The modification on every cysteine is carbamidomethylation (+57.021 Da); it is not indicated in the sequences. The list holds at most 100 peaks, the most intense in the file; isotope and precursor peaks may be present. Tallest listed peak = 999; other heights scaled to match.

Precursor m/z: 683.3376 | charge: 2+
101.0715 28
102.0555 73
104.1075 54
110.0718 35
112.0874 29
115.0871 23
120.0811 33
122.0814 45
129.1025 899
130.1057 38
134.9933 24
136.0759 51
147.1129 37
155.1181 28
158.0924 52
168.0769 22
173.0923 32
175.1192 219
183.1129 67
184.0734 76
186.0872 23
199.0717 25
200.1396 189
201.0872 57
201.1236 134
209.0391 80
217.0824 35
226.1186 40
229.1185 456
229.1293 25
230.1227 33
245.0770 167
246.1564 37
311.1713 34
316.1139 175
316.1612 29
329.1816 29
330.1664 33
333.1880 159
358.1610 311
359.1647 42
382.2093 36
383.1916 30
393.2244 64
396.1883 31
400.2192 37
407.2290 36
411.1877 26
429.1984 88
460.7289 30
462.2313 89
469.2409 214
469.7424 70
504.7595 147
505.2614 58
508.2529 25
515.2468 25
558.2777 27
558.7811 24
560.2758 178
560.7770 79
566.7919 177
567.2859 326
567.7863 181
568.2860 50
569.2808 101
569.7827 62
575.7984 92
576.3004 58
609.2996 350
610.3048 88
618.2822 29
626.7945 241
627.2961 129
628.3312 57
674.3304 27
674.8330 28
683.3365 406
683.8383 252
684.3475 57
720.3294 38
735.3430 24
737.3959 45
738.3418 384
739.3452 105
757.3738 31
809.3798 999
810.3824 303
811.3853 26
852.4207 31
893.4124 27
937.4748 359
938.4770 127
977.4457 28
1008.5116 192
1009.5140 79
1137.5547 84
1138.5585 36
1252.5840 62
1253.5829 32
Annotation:
102.0555	immonium E
112.0874	immonium R-NH3
120.0811	immonium F
158.0924	y1-NH3+
173.0923	int(EA-CO)
175.1192	y1+
199.0717	int(ES-H2O)
200.1396	int(AK)
201.0872	int(EA)
201.1236	a2+
217.0824	int(ES)
229.1185	b2+
229.1293	y2-NH3+
230.1227	b2+ 13C
245.0770	int(DE)
246.1564	y2+
311.1713	int(EAK-H2O)
316.1139	int(DEA)
316.1612	y3-NH3+
329.1816	int(EAK)
330.1664	a3+
333.1880	y3+
358.1610	b3+
359.1647	b3+ 13C
396.1883	y7-H2O++
400.2192	int(EAKA)
411.1877	b4-H2O+
429.1984	b4+
460.7289	y8-NH3++
462.2313	y4+
469.2409	y8++
469.7424	y8++ 13C
504.7595	y9++
505.2614	y9++ 13C
560.2758	y10-H2O++
560.7770	y10-H2O++ 13C
569.2808	y10++
569.7827	y10++ 13C
609.2996	y5+
610.3048	y5+ 13C
618.2822	y11-NH3++
626.7945	y11++
627.2961	y11++ 13C
628.3312	b6+
674.3304	precursor-H2O++
674.8330	precursor-H2O++ 13C
683.3365	precursor++
683.8383	precursor++ 13C
720.3294	y6-H2O+
738.3418	y6+
739.3452	y6+ 13C
757.3738	b7+
809.3798	y7+
810.3824	y7+ 13C
811.3853	y7+ 13C2
937.4748	y8+
938.4770	y8+ 13C
1008.5116	y9+
1009.5140	y9+ 13C
1137.5547	y10+
1138.5585	y10+ 13C
1252.5840	y11+
1253.5829	y11+ 13C
Likeliest peptide: IDEAKAEFESAR
Confidence: 0.99
Competing matches: -
Molecular formula: C58H92N16O22 | Calculated monoisotopic mass: 1364.6572 Da | Error: +2.5 ppm | Explained intensity: 73% | Cleavages seen: 11 of 11 | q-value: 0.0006 | Neutral mass: 1364.661 Da

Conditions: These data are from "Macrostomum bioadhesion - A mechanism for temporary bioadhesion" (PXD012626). Organism: Macrostomum lignano. Sample details: strain: DV1. The proteins had been digested by trypsin. The fragmentation method was HCD, and the measurements were made on Q Exactive.